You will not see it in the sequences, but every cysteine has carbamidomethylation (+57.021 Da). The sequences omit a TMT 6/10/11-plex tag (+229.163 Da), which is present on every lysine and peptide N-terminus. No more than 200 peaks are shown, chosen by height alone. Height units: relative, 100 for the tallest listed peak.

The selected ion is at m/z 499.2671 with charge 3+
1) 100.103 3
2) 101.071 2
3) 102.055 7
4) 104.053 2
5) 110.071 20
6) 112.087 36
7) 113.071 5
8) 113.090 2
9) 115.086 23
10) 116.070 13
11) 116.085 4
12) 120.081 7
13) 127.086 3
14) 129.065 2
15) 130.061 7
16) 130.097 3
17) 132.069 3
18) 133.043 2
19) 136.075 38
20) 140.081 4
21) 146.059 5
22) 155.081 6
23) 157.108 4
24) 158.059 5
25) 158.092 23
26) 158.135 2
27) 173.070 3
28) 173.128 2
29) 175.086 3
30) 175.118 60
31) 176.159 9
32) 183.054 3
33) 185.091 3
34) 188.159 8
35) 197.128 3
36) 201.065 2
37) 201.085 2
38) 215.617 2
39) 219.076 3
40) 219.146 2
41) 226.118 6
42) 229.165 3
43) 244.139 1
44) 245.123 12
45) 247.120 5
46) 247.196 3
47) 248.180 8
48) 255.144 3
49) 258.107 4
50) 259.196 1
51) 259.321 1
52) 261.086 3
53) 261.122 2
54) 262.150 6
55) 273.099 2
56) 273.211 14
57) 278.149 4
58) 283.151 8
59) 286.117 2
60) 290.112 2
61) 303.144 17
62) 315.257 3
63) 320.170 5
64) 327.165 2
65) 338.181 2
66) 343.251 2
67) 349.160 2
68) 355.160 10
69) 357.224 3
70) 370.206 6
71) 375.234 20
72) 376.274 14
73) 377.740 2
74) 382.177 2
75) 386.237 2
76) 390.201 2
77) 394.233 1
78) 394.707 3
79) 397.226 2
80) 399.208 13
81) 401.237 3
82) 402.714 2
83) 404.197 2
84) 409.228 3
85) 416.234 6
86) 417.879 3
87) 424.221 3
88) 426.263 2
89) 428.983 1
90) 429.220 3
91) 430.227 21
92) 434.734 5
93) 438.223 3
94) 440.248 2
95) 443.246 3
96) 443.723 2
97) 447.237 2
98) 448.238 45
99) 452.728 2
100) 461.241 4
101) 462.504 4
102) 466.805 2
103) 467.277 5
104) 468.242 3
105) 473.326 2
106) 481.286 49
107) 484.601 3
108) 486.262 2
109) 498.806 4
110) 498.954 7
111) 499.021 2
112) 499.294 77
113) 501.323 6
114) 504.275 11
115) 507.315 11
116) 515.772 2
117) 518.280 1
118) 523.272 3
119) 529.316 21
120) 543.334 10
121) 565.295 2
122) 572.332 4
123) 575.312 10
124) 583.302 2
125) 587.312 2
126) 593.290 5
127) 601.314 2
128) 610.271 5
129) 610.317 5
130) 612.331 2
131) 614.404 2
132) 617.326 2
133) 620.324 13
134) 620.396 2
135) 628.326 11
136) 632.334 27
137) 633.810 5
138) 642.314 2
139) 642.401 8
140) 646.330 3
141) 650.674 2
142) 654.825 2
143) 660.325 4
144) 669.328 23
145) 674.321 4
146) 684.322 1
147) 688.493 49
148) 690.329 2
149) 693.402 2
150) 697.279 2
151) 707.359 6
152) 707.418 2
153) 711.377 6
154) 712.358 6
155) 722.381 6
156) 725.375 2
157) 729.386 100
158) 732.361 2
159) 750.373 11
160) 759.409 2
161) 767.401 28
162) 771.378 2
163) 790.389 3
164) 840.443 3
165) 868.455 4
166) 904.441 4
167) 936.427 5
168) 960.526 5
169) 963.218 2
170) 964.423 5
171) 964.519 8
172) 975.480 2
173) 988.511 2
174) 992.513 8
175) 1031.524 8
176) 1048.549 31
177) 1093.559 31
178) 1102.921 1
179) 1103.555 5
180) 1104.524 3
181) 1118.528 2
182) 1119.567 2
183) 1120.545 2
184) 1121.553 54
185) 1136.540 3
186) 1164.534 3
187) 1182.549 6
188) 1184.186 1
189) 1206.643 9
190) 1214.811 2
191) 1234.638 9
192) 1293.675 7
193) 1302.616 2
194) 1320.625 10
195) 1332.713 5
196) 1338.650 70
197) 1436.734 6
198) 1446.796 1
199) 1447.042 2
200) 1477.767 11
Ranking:
1. W(diox)YRPGAEISR [90%]
PTMs: dioxidation on W1 | Molecular formula: C64[13C]4H103N18[15N]O19 | Theoretical neutral mass: 1494.7782 Da | Mass error: +0.8 ppm | Backbone bonds with an ion: 9 of 9 | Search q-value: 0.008 | Species: Nematostella vectensis | Measured neutral mass: 1494.779 Da | Residues whose order the peaks leave open: none
Assigned peaks:
* 729.39 = y7
* 175.12 = y1
* 1121.55 = b7
* 448.24 = b1
* 136.08 = Imm-Y
* 112.09 = Imm-R-NH3
* 1048.55 = y9
* 1093.56 = a7
* 767.40 = b3
* 632.33 = y6
* 158.09 = y1-NH3
* 375.23 = y3
* 245.12 = y2-NH3
* 750.37 = b3-NH3
* 504.28 = y4
* 355.16 = int PGAE
* 575.31 = y5
* 1234.64 = b8
* 1206.64 = a8
* 1031.52 = y9-NH3
* 992.51 = b6
* 964.52 = a6
* 102.06 = Imm-E
* 262.15 = y2
* 711.38 = y7-H2O
* 155.08 = int PG
* 712.36 = y7-NH3
* 226.12 = int PGA
* 320.17 = int YR
* 593.29 = b2-H2O
* 434.73 = y8-NH3++
* 157.11 = y1-H2O
* 258.11 = int GAE
* 904.44 = b5-NH3
* 461.24 = b5++
* 868.46 = y8-NH3
* 424.22 = b4-NH3++
* 468.24 = int PGAEI
* 127.09 = int PG-CO
* 357.22 = y3-H2O
* 1104.52 = b7-NH3
* 443.25 = y8++
* 101.07 = int GA-CO
* 975.48 = b6-NH3
* 486.26 = y4-H2O
* 515.77 = y9-H2O++
* 583.30 = a2
* 201.09 = int AE
* 452.73 = b5-NH3++
* 129.07 = int GA
* 113.09 = Imm-R-NH3 isotope
* 244.14 = y2-H2O

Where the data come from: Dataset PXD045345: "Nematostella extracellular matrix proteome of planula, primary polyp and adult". The sample under study is from Nematostella vectensis. Experimental condition: material: decellularized mesoglea (extracellular matrix). Digestion enzyme: trypsin. Mass spectrometer used: Q Exactive.